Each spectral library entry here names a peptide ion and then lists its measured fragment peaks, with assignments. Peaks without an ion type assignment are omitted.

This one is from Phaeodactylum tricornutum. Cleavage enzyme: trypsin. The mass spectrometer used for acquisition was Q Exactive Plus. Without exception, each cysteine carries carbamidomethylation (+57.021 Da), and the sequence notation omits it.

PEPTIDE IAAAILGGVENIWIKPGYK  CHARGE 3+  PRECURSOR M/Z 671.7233
[
143.081 8 [int(AA)]
147.112 9 [y1]
157.133 48 [a2]
159.091 9 [immonium W]
185.128 74 [b2]
199.179 10 [int(IL-28)]
200.138 6 [int(NI-28)]
214.117 31 [int(AAA)]
227.174 7 [int(IL)]
228.133 15 [int(NI)]
244.091 11 [int(EN)]
256.164 71 [b3]
272.174 6 [int(IW-28)]
298.211 5 [int(AIL)]
299.206 40 [a4]
300.168 6 [int(IW)]
310.175 6 [y2]
318.143 7 [int(PGY)]
327.201 57 [b4]
343.159 10 [int(VEN)]
357.175 6 [int(ENI)]
367.194 6 [y3]
369.248 11 [int(AAIL)]
412.293 11 [a5]
414.211 6 [int(NIW)]
440.285 16 [b5]
446.239 11 [y4-18]
464.248 100 [y4]
592.343 41 [y5]
705.427 18 [y6]
730.895 13 [y13(2+)]
787.436 11 [y14(2+)]
891.504 47 [y7]
1004.587 10 [y8]
1118.637 14 [y9]
1247.674 13 [y10]
1460.783 14 [y13]
1461.781 15 [y13 isotope]
]
Est. probability: 0.99

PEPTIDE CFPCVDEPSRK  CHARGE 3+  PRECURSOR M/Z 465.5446
[
102.055 33 [immonium E]
112.087 6 [immonium R-17]
120.081 47 [immonium F]
129.102 100 [y1-18]
130.086 15 [y1-17]
133.043 14 [a1]
147.112 18 [y1]
235.144 5 [y4-18(2+)]
280.110 30 [a2]
299.668 7 [y5-18(2+)]
472.183 6 [int(PCVD)]
487.297 18 [y4]
544.257 10 [y9(2+)]
616.342 10 [y5]
731.363 11 [y6]
830.431 8 [y7]
990.461 8 [y8]
]
Est. probability: 0.99

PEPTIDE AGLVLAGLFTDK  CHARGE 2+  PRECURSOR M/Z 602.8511
[
84.081 7 [immonium K-17]
86.097 100 [immonium L/I]
101.071 6 [a2]
120.080 28 [immonium F]
129.065 3 [b2]
129.102 14 [y1-18]
130.086 3 [y1-17]
143.117 4 [int(GL-28)]
147.112 8 [y1]
157.133 2 [int(LA-28)]
171.112 3 [int(GL)]
185.128 4 [int(LA)]
185.164 17 [int(LV-28)]
213.159 9 [int(LV)]
214.155 3 [a3]
242.148 41 [b3]
249.123 3 [int(FT)]
262.139 4 [y2]
270.180 4 [int(GLV)]
313.222 10 [a4]
318.180 2 [int(GLF)]
341.216 10 [b4]
355.232 6 [int(LAGL)]
363.185 12 [y3]
492.241 2 [y4-18]
510.253 11 [y4]
623.334 2 [y5]
680.358 17 [y6]
751.393 23 [y7]
864.478 27 [y8]
963.547 8 [y9]
]
Est. probability: 0.99

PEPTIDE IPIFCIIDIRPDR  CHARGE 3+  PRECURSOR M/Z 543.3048
[
120.081 49 [immonium F]
175.118 30 [y1]
183.149 60 [a2]
211.143 24 [b2]
246.127 3 [int(CI-28)]
274.120 2 [int(CI)]
308.106 12 [int(FC)]
328.694 100 [y5(2+)]
358.210 3 [int(PIF)]
387.200 13 [y3]
421.189 11 [int(IFC)]
482.270 4 [int(DIRP)]
499.295 3 [y8(2+)]
505.606 4 [y12(3+)]
579.307 19 [y9(2+)]
631.330 3 [b5]
638.367 8 [y5-18]
639.359 3 [y5-17]
652.840 71 [y10(2+)]
656.379 8 [y5]
709.382 25 [y11(2+)]
754.389 2 [y6-17]
757.915 12 [y12(2+)]
]
Est. probability: 0.99

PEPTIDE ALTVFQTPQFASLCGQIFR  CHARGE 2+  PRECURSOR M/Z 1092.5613
[
157.133 17 [a2]
175.119 45 [y1]
185.128 30 [b2]
268.165 68 [b3-18]
286.175 47 [b3]
367.233 46 [b4-18]
780.375 31 [y6]
893.464 19 [y7]
980.493 22 [y8]
981.497 27 [y8 isotope]
1051.532 25 [y9]
1052.536 27 [y9 isotope]
1198.600 21 [y10]
1199.601 24 [y10 isotope]
1423.713 100 [y12]
1524.759 25 [y13]
1732.837 65 [b16-17]
1844.941 16 [b17-18]
]
Est. probability: 0.90